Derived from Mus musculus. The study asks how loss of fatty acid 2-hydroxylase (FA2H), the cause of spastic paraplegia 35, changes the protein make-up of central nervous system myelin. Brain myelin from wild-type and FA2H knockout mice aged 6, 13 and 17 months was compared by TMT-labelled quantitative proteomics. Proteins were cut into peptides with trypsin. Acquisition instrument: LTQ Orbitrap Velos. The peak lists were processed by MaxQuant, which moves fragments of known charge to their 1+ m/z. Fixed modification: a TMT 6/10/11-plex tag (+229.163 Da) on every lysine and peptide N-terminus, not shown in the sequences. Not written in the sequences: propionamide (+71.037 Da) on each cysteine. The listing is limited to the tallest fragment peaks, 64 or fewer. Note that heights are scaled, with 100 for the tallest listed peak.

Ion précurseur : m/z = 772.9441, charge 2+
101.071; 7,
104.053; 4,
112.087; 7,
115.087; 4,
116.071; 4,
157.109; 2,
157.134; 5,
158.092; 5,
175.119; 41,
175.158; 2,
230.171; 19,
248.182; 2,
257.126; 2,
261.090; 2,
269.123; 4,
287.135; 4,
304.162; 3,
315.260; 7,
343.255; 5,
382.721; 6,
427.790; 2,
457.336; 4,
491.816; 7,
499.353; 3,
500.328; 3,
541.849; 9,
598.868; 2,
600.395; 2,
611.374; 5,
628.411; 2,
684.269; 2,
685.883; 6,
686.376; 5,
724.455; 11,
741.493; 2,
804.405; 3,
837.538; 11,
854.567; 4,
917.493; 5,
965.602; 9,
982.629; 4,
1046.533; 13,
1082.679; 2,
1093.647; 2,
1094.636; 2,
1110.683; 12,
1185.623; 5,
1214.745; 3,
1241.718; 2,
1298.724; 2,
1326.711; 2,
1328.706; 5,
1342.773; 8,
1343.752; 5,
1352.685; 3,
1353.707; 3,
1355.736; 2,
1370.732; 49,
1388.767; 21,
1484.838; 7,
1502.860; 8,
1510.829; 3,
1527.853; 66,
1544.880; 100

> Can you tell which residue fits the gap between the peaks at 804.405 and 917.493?
Spacing 113.088 -> leucine or isoleucine (L/I), residue mass 113.084.

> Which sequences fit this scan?
* IRELLQQMER (high, 99%)

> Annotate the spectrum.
{"y_1": 175.119, "y_2": 304.162, "y_6": 804.405, "y_7": 917.493, "y_8": 1046.533, "b_1": 343.255, "b_2": 499.353, "b_5": 854.567, "b_5 2+": 427.790, "b_6": 982.629, "b_6 2+": 491.816, "b_7": 1110.683, "b_8": 1241.718, "b_9 2+": 685.883, "y_1-H2O": 157.109, "y_1-NH3": 158.092, "y_2-NH3": 287.135, "b_3-NH3": 611.374, "b_4-NH3": 724.455, "b_5-NH3": 837.538, "b_6-NH3": 965.602, "b_7-NH3": 1093.647, "a_1": 315.260, "p": 1544.880, "Imm-Q": 101.071, "Imm-M": 104.053, "Imm-R-NH3": 112.087, "intact tag": 230.171}

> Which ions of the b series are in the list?
b1, b2, b5, b6, b7, b8 and b9.

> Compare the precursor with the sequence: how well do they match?
Taking 772.9426 as the calculated m/z, the error equals +1.9 ppm.